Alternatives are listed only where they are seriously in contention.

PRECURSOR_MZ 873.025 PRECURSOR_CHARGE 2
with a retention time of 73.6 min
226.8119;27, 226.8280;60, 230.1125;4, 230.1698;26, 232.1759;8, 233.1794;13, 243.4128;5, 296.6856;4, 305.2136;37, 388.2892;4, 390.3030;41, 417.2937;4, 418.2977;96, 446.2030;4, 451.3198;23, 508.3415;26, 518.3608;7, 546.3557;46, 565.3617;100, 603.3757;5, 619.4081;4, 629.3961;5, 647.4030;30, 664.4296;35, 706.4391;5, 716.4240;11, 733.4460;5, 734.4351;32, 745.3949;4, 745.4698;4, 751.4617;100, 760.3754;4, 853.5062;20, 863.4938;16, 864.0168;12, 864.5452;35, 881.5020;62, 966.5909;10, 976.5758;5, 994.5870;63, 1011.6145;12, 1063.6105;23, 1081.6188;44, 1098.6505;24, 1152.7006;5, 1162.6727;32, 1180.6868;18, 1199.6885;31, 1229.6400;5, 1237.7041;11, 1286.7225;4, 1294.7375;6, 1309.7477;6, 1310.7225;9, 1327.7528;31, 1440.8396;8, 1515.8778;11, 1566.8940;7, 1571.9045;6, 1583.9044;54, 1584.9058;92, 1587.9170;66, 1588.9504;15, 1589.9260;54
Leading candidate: [TMTpro]-IQTSFISVGGK[TMTpro]
Match confidence: very strong, 99%
Alternatives: none found
Monoisotopic mass: 1744.0380 Da | Share of listed intensity explained: 68% | Bonds covered: 10 of 10 | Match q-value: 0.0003 | Protein match: Putative membrane protein (yvqG, Q6MHB4) | Organism: Bdellovibrio bacteriovorus | Precursor neutral mass: 1744.035 Da | Order taken from the database: none
Assigned peaks:
226.8119;27 = unassigned, 226.8280;60 = unassigned, 230.1125;4 = int QT, 230.1698;26 = unassigned, 232.1759;8 = unassigned, 233.1794;13 = unassigned, 243.4128;5 = unassigned, 296.6856;4 = unassigned, 305.2136;37 = intact tag, 388.2892;4 = unassigned, 390.3030;41 = a1+, 417.2937;4 = unassigned, 418.2977;96 = b1+, 446.2030;4 = unassigned, 451.3198;23 = y1+, 508.3415;26 = y2+, 518.3608;7 = a2+, 546.3557;46 = b2+, 565.3617;100 = y3+, 603.3757;5 = unassigned, 619.4081;4 = a3+, 629.3961;5 = b3-H2O+, 647.4030;30 = b3+, 664.4296;35 = y4+, 706.4391;5 = a4+, 716.4240;11 = b4-H2O+, 733.4460;5 = y5-H2O+, 734.4351;32 = b4+, 745.3949;4 = unassigned, 745.4698;4 = unassigned, 751.4617;100 = y5+, 760.3754;4 = unassigned, 853.5062;20 = a5+, 863.4938;16 = b5-H2O+, 864.0168;12 = precursor-H2O++, 864.5452;35 = y6+, 881.5020;62 = b5+, 966.5909;10 = a6+, 976.5758;5 = b6-H2O+, 994.5870;63 = b6+, 1011.6145;12 = y7+, 1063.6105;23 = b7-H2O+, 1081.6188;44 = b7+, 1098.6505;24 = y8+, 1152.7006;5 = unassigned, 1162.6727;32 = b8-H2O+, 1180.6868;18 = b8+, 1199.6885;31 = y9+, 1229.6400;5 = unassigned, 1237.7041;11 = b9+, 1286.7225;4 = unassigned, 1294.7375;6 = b10+, 1309.7477;6 = y10-H2O+, 1310.7225;9 = y10-NH3+, 1327.7528;31 = y10+, 1440.8396;8 = unassigned, 1515.8778;11 = unassigned, 1566.8940;7 = unassigned, 1571.9045;6 = unassigned, 1583.9044;54 = unassigned, 1584.9058;92 = unassigned, 1587.9170;66 = unassigned, 1588.9504;15 = unassigned, 1589.9260;54 = unassigned

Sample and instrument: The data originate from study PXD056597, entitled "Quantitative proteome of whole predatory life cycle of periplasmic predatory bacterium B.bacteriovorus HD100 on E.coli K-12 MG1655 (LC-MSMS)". Sampled organism(s): Bdellovibrio bacteriovorus HD100. Sample details: strain: HD100 and K-12 MG1655; material: cell pellet; genotype: wild type; medium: Ca/HEPES buffer. Digestion protease: trypsin. Spectra from Orbitrap Fusion Lumos.